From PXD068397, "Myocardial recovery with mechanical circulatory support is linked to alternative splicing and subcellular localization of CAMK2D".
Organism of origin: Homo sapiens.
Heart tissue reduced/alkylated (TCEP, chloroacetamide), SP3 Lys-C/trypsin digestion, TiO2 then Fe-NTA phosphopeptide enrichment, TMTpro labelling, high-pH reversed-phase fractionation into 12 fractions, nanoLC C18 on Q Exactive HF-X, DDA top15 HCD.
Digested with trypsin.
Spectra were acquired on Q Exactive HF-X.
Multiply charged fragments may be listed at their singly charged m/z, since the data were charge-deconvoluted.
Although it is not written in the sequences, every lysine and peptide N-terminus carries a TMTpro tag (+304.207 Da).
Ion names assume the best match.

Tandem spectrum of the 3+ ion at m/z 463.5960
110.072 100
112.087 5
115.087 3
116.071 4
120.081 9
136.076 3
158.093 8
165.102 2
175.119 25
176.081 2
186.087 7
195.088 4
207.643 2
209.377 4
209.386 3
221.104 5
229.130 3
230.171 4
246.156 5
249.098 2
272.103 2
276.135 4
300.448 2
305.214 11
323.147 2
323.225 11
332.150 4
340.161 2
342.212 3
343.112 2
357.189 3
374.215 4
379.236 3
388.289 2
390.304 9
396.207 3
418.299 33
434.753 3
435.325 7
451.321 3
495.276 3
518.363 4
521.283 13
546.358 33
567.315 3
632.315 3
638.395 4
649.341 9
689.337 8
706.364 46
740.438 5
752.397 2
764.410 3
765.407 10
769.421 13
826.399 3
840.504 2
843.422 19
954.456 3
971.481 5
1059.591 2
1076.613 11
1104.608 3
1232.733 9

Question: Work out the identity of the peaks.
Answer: 175.119 y1+ +R, 246.156 y2+ +A, 374.215 y3+ +Q, 521.283 y4+ +F, 649.341 y5+ +Q, 706.364 y6+ +G, 843.422 y7+ +H, 971.481 y8+ +Q, 418.299 b1+ +L, 546.358 b2+ +Q, 342.212 b3++ +H, 740.438 b4+ +G, 434.753 b5++ +Q, 158.093 y1-NH3+, 229.130 y2-NH3+, 357.189 y3-NH3+, 632.315 y5-NH3+, 689.337 y6-NH3+, 826.399 y7-NH3+, 954.456 y8-NH3+, 390.304 a1+, 518.363 a2+, 186.087 internal-GQ, 195.088 internal-HG, 276.135 internal-QF, 323.147 internal-QHG, 110.072 imm(H), 112.087 imm(R-NH3), 120.081 imm(F), 305.214 intact tag

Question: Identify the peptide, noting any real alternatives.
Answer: LQHGQFQAR
Probability: 99%

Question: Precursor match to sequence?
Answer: Using the theoretical m/z of 463.5955, one obtains an error of +1.2 ppm.

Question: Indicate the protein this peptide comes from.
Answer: Perilipin-4 (PLIN4, Q96Q06), residues 1214 to 1222.

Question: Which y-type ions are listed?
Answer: y1, y2, y3, y4, y5, y6, y7 and y8.